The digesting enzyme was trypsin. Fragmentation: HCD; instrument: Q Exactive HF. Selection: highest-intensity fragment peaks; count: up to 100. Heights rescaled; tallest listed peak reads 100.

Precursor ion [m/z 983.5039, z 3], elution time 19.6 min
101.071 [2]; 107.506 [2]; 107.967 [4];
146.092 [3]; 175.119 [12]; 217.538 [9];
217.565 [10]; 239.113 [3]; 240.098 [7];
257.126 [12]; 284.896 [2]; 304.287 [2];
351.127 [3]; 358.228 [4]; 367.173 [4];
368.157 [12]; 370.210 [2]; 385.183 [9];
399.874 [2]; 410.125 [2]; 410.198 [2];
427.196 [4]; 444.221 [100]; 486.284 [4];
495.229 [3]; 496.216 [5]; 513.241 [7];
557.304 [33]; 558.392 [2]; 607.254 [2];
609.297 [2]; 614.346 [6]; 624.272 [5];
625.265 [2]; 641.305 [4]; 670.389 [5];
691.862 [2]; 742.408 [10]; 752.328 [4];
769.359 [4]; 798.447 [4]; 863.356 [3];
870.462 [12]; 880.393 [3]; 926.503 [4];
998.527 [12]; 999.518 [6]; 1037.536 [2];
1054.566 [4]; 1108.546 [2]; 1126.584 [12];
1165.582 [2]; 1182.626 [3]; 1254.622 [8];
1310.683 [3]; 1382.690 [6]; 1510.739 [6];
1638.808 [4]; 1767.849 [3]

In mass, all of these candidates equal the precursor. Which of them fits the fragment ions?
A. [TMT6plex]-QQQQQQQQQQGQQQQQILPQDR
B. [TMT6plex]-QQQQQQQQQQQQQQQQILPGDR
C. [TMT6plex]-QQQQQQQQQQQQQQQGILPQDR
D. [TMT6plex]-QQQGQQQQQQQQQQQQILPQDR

B

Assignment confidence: 0.99
Peak annotations: 444.221 [y4], 557.304 [y5], 175.119 [y1], 998.527 [b6], 257.126 [QQ internal], 870.462 [b5], 1126.584 [b7], 742.408 [b4], 385.183 [QQQ internal], 1254.622 [b8], 513.241 [QQQQ internal], 1510.739 [b10], 1382.690 [b9], 614.346 [b3], 670.389 [y6], 427.196 [y4-NH3], 798.447 [y7], 1054.566 [y9], 1638.808 [b11], 926.503 [y8], 486.284 [b2], 358.228 [b1], 1310.683 [y11], 1182.626 [y10], 370.210 [QQI internal], 1037.536 [y9-NH3], 101.071 [Imm-Q], 1165.582 [y10-NH3]